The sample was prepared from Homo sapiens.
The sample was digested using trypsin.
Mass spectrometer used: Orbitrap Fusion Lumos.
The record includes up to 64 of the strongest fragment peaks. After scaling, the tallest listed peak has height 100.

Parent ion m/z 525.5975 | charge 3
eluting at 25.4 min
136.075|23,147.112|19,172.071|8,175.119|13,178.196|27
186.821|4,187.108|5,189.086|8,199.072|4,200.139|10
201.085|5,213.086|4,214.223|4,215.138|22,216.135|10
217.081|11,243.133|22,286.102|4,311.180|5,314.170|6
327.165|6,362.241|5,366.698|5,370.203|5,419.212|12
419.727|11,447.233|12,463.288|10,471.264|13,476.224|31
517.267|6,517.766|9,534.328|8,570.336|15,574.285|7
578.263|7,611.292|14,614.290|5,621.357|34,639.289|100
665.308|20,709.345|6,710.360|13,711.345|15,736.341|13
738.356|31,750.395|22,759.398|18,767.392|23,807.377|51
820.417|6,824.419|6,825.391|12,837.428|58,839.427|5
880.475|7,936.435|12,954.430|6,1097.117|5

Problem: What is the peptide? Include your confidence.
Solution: RFDGYVSESATSKK
Match confidence: 0.99

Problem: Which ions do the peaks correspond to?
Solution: 136.08 -> imm(Y); 147.11 -> y1+; 187.11 -> internal-VS; 189.09 -> internal-TS; 199.07 -> internal-SE-H2O; 216.14 -> internal-SK; 217.08 -> internal-SE; 311.18 -> y6++; 362.24 -> y3+; 366.70 -> y7-H2O++; 419.21 -> y8++; 463.29 -> y4+; 476.22 -> b4+; 534.33 -> y5+; 611.29 -> a5+; 621.36 -> y6+; 639.29 -> b5+; 710.36 -> a6+; 738.36 -> b6+; 750.40 -> y7+; 807.38 -> b7-H2O+; 820.42 -> y8-NH3+; 825.39 -> b7+; 837.43 -> y8+; 936.44 -> b8-H2O+; 954.43 -> b8+

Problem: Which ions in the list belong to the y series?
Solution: y1, y3, y4, y5, y6, y7 and y8.